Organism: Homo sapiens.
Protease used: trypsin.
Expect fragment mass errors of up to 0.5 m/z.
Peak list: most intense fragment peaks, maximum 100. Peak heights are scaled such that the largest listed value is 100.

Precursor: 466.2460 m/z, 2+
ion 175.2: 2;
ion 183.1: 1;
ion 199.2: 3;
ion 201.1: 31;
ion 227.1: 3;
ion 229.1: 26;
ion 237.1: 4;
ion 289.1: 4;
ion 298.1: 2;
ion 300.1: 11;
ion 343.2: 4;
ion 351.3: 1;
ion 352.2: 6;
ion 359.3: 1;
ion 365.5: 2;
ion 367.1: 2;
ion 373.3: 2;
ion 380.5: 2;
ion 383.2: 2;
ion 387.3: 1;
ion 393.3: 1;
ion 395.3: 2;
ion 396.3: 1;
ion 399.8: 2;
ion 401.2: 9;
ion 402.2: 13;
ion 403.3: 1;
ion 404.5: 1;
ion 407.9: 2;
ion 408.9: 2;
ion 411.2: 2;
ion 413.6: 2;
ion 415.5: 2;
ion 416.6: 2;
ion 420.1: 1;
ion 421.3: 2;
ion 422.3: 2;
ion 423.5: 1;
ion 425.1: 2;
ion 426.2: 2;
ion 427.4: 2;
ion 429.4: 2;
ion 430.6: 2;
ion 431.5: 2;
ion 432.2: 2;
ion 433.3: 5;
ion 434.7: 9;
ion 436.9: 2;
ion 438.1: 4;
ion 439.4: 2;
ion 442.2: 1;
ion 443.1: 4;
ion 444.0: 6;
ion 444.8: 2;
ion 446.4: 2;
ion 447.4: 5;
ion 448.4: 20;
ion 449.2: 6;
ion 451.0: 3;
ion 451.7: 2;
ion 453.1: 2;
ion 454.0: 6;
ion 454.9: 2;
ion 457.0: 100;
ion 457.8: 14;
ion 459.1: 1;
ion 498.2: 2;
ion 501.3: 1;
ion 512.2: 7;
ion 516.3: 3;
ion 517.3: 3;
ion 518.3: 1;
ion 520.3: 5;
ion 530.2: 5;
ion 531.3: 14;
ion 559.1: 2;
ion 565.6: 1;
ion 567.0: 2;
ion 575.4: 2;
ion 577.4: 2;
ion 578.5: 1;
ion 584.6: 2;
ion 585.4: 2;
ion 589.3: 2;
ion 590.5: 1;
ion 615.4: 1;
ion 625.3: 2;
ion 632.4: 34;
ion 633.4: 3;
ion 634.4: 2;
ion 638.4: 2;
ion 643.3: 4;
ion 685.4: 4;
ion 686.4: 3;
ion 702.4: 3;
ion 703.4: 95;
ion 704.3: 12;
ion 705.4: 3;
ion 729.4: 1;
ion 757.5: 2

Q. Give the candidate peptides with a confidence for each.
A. DIATELNR (99%)

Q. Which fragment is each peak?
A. 457.0: prec-H2O^2; 703.4: y6; 632.4: y5; 201.1: a2; 229.1: b2; 531.3: y4; 402.2: y3; 704.3: y6+i; 300.1: b3; 401.2: b4; 512.2: b5-H2O; 530.2: b5; 289.1: y2; 685.4: y6-H2O; 643.3: b6; 633.4: y5+i; 383.2: b4-H2O; 403.3: y3+i